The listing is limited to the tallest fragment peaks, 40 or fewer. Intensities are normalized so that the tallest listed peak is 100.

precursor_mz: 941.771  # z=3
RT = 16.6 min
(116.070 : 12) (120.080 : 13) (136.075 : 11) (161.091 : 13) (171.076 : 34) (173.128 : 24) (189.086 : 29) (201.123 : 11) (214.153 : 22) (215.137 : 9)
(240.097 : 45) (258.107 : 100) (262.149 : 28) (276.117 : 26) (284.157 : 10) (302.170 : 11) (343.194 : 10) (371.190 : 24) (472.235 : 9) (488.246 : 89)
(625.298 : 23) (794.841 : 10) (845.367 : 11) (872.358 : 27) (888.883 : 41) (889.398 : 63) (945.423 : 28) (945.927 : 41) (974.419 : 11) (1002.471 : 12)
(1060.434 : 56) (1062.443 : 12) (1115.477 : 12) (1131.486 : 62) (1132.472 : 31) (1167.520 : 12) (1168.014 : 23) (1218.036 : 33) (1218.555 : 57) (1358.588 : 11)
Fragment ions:
258.11 b3-H2O
488.25 y4
1131.49 y10
1060.43 y9
888.88 y16^2
945.93 y17^2 iso1
171.08 b2-H2O
1218.04 y22^2
189.09 b2
945.42 y17^2
262.15 y2
872.36 y7
276.12 b3
173.13 internal-SL-CO
371.19 b4-H2O
625.30 y5
1168.01 y21^2 iso1
161.09 a2
1115.48 y20-NH3^2
1167.52 y21^2
1358.59 y12
845.37 y15^2
201.12 internal-SL
302.17 internal-TSL
284.16 internal-TSL-H2O
794.84 y14^2
215.14 internal-LT
472.24 b5-H2O
ID: STSLTSDELLSTTENLASTSC(+57.02)HPESR (confident)
Modified residues: carbamidomethylation on C21 | Chemical formula: C113H187N33O49S | Calculated monoisotopic mass: 2822.2876 Da | Explained intensity: 73% | Cleavages seen: 15 of 25 | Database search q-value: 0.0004 | Species: Dictyostelium discoideum | Neutral mass: 2822.291 Da | Order not fixed by the main ion series: S1-T2, S6-L9, T13-E14, N15-L16, S18-T19, S20-C21, P23-E24, S25-R26

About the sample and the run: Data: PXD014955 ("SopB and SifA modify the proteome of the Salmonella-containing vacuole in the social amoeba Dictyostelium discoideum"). The study covers Dictyostelium discoideum and Salmonella enterica subsp. enterica serovar Typhimurium str. 14028S. Recorded for this sample: fraction: gel slice 3. Digest: trypsin. For these measurements the instrument was Q Exactive and fragmentation was done by HCD.